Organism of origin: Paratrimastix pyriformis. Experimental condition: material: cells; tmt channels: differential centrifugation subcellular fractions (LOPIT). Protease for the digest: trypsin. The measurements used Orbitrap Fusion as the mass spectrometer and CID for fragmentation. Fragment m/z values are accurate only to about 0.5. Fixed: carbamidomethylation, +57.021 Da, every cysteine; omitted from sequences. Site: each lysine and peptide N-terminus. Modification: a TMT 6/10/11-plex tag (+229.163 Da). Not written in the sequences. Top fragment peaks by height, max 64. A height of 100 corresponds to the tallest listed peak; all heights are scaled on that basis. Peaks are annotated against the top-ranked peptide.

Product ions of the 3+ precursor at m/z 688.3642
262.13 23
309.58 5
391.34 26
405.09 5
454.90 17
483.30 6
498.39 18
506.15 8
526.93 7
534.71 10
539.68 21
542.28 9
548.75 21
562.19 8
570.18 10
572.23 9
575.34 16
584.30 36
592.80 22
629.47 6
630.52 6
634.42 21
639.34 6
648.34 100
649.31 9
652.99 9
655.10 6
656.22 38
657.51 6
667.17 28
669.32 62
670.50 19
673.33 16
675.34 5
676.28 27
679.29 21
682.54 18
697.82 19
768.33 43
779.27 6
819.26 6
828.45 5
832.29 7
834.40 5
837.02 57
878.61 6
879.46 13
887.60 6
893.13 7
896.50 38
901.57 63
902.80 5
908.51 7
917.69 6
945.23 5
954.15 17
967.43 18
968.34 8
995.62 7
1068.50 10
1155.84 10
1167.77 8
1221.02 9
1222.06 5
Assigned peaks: y2 262.13; y3 391.34; y4 506.15; y5 669.32; y6 768.33; y7 896.50; y8 967.43; y9 1068.50; y9^2 534.71; b5 908.51; b5^2 454.90; b6 995.62; b6^2 498.39; b7^2 548.75; b8 1167.77; b8^2 584.30; b9^2 648.34; b10^2 697.82; b12^2 837.02; b13^2 901.57; b14^2 945.23; b3-NH3 629.47; b8-H2O^2 575.34; b9-H2O^2 639.34; p-H2O^3 682.54; y5 iso1 670.50; y8 iso1 968.34
Match: RFIYVSTAQVYDESR [99%]
Modifications: only the fixed ones
Elemental formula: C90[13C]4H144N23[15N]O28
Theoretical neutral mass: 2062.0686 Da
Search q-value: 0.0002
Measured neutral mass: 2062.071 Da
Stretches of unproven order: R1-V5